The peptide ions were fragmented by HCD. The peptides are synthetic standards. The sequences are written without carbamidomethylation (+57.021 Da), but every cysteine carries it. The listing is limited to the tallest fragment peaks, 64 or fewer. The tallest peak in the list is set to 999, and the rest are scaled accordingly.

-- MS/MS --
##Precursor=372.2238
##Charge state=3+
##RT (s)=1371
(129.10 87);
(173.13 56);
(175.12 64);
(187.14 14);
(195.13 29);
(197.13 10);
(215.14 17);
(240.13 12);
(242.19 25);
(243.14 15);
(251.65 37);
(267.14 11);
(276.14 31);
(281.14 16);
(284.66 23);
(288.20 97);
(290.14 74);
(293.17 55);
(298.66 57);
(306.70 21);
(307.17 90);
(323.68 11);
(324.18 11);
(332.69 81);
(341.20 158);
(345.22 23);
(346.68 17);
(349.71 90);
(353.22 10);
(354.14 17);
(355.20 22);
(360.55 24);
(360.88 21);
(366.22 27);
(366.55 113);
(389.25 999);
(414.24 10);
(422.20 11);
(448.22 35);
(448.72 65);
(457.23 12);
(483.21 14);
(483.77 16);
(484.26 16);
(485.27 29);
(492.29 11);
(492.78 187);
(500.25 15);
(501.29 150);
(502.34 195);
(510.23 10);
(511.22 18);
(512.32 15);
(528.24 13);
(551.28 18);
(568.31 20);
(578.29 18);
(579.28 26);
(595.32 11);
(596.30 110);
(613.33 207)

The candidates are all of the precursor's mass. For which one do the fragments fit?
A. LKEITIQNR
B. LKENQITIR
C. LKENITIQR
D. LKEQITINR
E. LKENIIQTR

The answer is B.

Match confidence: 99%
Annotation: 175.12 [y1 +R], 288.20 [y2 +I], 389.25 [y3 +T], 195.13 [y3^2], 501.29 [y8^2], 242.19 [b2 +LK], 485.27 [b4 +EN], 243.14 [b4^2], 613.33 [b5 +Q], 307.17 [b5^2], 414.24 [b7^2 +IT], 306.70 [y5-H2O^2], 492.29 [y8-H2O^2], 492.78 [y8-NH3^2], 353.22 [b3-H2O], 595.32 [b5-H2O], 596.30 [b5-NH3], 298.66 [b5-NH3^2], 355.20 [b6-NH3^2], 366.22 [precursor-H2O^3], 366.55 [precursor-NH3^3], 187.14 [int(IT-CO)], 197.13 [int(IT-H2O)], 215.14 [int(IT)], 500.25 [int(KENQ)]